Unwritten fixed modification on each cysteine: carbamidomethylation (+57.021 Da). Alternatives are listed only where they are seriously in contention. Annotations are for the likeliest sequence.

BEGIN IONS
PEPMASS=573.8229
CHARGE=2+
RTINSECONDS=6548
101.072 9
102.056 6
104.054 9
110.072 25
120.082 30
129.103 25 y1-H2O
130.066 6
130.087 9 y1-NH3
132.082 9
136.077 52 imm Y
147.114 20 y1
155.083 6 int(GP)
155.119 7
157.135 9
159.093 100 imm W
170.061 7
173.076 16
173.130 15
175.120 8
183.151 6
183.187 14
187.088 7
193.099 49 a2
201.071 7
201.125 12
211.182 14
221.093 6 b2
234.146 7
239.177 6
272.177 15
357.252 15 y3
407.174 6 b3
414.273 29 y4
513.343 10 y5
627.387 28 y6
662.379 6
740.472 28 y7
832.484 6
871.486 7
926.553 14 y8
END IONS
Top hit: GYWINVGPLK
Assignment confidence: very high
PTMs: none
Chemical formula: C56H83N13O13
Monoisotopic mass: 1145.6233 Da
Share of listed intensity explained: 60%
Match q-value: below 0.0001
Organism: Candida albicans
Observed mass: 1145.631 Da
Stretches of unproven order: G1-Y2, P8-L9

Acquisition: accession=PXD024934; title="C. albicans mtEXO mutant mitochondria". Sample origin: Candida albicans. Sample details: material: isolated mitochondria; extract: FASP trypsin digest. Digestion: trypsin. MS instrument: LTQ Orbitrap Elite | fragmentation: HCD.